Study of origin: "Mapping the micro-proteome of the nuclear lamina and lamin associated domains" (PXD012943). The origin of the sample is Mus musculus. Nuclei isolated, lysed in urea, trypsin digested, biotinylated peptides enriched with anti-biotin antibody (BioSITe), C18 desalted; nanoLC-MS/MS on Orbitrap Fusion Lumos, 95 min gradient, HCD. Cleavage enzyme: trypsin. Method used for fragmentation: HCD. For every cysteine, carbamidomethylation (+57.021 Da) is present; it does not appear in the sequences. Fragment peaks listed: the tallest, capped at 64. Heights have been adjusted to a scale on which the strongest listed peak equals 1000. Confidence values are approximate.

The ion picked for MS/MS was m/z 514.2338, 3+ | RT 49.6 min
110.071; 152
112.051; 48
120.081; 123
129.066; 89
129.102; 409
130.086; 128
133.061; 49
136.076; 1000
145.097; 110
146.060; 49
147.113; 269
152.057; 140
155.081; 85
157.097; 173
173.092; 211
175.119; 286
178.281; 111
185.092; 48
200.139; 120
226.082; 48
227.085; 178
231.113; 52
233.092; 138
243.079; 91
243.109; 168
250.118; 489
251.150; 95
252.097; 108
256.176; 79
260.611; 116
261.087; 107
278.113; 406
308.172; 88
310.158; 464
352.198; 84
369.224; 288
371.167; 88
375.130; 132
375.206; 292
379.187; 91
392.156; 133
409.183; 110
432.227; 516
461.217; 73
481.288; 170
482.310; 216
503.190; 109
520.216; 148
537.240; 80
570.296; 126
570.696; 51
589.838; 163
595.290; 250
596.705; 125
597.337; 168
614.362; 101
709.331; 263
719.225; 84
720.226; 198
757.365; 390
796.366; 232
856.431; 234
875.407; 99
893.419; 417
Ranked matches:
* NYNQQPSNYGPMK | very strong
Mods: none | Formula: C66H97N19O22S | Precursor mass error: +1.3 ppm | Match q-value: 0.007 | Protein match: Heterogeneous nuclear ribonucleoproteins A2/B1 (Hnrnpa2b1, O88569) | Location: 305-317 | Observed mass: 1539.680 Da | Cleavage: one end was not made by the enzyme | Order not fixed by the main ion series: N1-Y2, P11-M12
Fragment assignments: 147.113 [y1+]; 375.206 [y3+]; 432.227 [y4+]; 595.290 [y5+]; 709.331 [y6+]; 796.366 [y7+]; 893.419 [y8+]; 278.113 [b2+]; 392.156 [b3+]; 520.216 [b4+]; 129.102 [y1-H2O+]; 130.086 [y1-NH3+]; 875.407 [y8-H2O+]; 261.087 [b2-NH3+]; 375.130 [b3-NH3+]; 503.190 [b4-NH3+]; 250.118 [a2+]; 155.081 [internal GP]; 157.097 [internal PS-CO]; 185.092 [internal PS]; 243.109 [internal NQ]; 371.167 [internal NQQ]; 136.076 [immonium Y]